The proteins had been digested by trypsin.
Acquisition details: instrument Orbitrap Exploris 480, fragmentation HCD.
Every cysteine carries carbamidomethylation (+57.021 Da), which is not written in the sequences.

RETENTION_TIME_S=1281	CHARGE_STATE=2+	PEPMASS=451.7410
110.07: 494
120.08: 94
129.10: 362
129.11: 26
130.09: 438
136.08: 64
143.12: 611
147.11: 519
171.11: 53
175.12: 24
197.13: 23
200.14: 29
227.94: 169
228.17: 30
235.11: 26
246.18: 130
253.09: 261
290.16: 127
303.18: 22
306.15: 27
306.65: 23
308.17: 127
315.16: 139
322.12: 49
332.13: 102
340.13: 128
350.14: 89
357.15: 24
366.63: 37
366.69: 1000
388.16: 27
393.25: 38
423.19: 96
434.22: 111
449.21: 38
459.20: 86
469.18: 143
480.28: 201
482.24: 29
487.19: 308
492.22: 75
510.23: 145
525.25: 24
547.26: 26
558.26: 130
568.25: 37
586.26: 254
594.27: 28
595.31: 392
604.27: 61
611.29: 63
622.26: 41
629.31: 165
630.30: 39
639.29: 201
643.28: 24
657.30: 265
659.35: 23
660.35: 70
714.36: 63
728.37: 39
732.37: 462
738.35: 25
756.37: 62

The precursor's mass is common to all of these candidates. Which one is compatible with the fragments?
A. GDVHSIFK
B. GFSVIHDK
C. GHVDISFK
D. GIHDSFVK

Option: D; peptide: GIHDSFVK.

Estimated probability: 99%
Annotation: imm(H) at 110.07, imm(F) at 120.08, y1-H2O at 129.10, y1-NH3 at 130.09, a2 at 143.12, y1 at 147.11, b2 at 171.11, y2-H2O at 228.17, int SF at 235.11, y2 at 246.18, int HD at 253.09, b3-H2O at 290.16, b3 at 308.17, int HDS-H2O at 322.12, int DSF-H2O at 332.13, int HDS at 340.13, int DSF at 350.14, y6 2+ at 366.69, y3 at 393.25, int DSFV at 449.21, y4 at 480.28, int HDSF at 487.19, b5-H2O at 492.22, b5 at 510.23, y5 at 595.31, a6 at 629.31, b6-H2O at 639.29, b6 at 657.30, y6-H2O at 714.36, a7 at 728.37, y6 at 732.37, b7 at 756.37